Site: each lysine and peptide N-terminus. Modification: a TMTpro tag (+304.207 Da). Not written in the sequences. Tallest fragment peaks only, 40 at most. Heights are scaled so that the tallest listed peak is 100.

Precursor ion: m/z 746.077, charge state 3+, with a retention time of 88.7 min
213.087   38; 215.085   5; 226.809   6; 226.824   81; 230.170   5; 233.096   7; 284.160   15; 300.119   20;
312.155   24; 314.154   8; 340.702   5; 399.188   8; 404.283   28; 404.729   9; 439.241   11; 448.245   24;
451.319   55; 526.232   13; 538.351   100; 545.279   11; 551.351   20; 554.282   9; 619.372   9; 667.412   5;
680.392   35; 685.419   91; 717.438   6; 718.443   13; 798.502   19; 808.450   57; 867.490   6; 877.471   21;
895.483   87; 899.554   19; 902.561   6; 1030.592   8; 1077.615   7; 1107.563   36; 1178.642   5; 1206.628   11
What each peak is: internal PD (213.087) | internal MT-18 (215.085) | internal MT (233.096) | internal SPD (300.119) | internal PDV (312.155) | internal SPDV (399.188) | b1 (404.283) | y1 (451.319) | y2 (538.351) | b2 (551.351) | y3-18 (667.412) | b3 (680.392) | y3 (685.419) | y4 (798.502) | b4 (808.450) | a5 (867.490) | b5-18 (877.471) | b5 (895.483) | y5 (899.554) | y6 (1030.592) | b7 (1107.563) | a8 (1178.642) | b8 (1206.628)
Call: VFEQSPDVMTLFSK 99%
PTMs: only the fixed ones | Intensity explained: 75% | Bonds covered: 12 of 13 | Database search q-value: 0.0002 | Species: Bdellovibrio bacteriovorus | Order not fixed by the main ion series: P6-D7

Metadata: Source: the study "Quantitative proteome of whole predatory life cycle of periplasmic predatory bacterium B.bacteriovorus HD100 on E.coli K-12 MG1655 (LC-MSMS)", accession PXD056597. The specimen is from Bdellovibrio bacteriovorus HD100. Recorded for this sample: strain: HD100 and K-12 MG1655; material: cell pellet; genotype: wild type; medium: Ca/HEPES buffer. Proteolysis: trypsin. Mass spectrometer: Orbitrap Fusion Lumos.